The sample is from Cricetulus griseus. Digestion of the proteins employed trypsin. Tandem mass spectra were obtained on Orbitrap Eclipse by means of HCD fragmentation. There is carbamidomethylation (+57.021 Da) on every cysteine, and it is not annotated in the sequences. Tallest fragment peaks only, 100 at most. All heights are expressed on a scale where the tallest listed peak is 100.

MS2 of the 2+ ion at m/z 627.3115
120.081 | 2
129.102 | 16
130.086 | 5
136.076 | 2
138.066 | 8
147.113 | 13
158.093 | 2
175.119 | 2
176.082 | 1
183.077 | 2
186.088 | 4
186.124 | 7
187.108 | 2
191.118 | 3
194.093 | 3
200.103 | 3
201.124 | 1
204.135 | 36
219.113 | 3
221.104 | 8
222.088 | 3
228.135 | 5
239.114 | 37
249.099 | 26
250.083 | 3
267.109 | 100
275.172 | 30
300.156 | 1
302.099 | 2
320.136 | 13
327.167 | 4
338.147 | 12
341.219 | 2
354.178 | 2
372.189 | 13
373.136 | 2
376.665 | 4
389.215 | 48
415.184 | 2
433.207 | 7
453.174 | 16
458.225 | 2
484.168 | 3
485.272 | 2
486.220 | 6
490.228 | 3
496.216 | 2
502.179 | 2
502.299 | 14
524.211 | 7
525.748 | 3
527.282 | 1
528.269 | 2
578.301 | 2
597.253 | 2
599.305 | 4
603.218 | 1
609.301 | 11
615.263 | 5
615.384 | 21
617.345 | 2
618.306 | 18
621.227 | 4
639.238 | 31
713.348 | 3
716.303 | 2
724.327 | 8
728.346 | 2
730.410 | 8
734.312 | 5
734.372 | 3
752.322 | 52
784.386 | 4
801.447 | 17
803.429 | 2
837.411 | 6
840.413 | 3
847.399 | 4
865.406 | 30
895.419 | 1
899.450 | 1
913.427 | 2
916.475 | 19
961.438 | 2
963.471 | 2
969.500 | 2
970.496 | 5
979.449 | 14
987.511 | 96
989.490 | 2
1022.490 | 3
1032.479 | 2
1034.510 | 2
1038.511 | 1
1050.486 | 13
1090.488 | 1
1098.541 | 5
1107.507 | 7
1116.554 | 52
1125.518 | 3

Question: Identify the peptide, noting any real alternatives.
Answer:
* HEADADLINAGK [almost certain]

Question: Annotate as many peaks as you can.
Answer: {"y1-H2O": 129.10, "y1-NH3": 130.09, "y1": 147.11, "int NA-CO": 158.09, "int NA": 186.09, "y2-H2O": 186.12, "y2-NH3": 187.11, "y2": 204.14, "int IN": 228.14, "a2": 239.11, "b2-H2O": 249.10, "b2": 267.11, "y3": 275.17, "int ADL": 300.16, "int DAD": 302.10, "b3-H2O": 320.14, "b3": 338.15, "int LIN": 341.22, "y4-NH3": 372.19, "int ADAD": 373.14, "b7++": 376.67, "y4": 389.22, "int DADL": 415.18, "b8++": 433.21, "b4": 453.17, "y5-NH3": 485.27, "b9++": 490.23, "a5": 496.22, "y5": 502.30, "b5": 524.21, "b10++": 525.75, "y6": 615.38, "parent-H2O++": 618.31, "b6-H2O": 621.23, "b6": 639.24, "a7": 724.33, "y7": 730.41, "b7-H2O": 734.31, "b7": 752.32, "y8": 801.45, "a8": 837.41, "b8-H2O": 847.40, "b8": 865.41, "y9-NH3": 899.45, "y9": 916.48, "b9-H2O": 961.44, "y10-H2O": 969.50, "b9": 979.45, "y10": 987.51, "a10": 1022.49, "b10-H2O": 1032.48, "b10": 1050.49, "b11-NH3": 1090.49, "y11-H2O": 1098.54, "b11": 1107.51, "y11": 1116.55}

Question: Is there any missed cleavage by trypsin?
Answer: It has none.